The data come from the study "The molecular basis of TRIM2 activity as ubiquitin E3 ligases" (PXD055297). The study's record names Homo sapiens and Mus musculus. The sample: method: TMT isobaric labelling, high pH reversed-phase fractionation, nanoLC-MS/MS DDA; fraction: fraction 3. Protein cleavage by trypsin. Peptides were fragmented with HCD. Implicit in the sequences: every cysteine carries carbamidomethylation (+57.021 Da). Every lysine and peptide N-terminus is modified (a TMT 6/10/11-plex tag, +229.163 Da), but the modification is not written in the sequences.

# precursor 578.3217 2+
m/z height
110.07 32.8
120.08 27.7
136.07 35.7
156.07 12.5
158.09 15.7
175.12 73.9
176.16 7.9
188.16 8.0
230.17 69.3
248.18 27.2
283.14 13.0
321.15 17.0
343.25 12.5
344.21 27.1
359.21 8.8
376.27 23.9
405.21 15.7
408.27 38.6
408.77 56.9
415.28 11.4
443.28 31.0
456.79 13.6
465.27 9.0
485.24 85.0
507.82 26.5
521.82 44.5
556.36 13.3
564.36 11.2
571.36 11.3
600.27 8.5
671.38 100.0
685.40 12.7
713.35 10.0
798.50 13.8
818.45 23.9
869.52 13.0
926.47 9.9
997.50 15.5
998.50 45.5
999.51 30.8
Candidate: NVLDFYR
How sure: confident, 99%
Molecular formula: C51[13C]4H83N12[15N]O14; Theoretical neutral mass: 1154.6287 Da; Bond coverage: 6 of 6; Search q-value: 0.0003; Protein match: Nonsense-mediated mRNA decay factor SMG5 (Smg5, Q6ZPY2); Observed mass: 1154.629 Da; Stretches of unproven order: none
Ion assignments: F immonium = 120.08; Y immonium = 136.07; y1-NH3 = 158.09; y1 = 175.12; cleaved tag = 230.17; y2-NH3 = 321.15; b1 = 344.21; a2 = 415.28; b2 = 443.28; y3 = 485.24; b3 = 556.36; y4 = 600.27; b4 = 671.38; y5 = 713.35; b5 = 818.45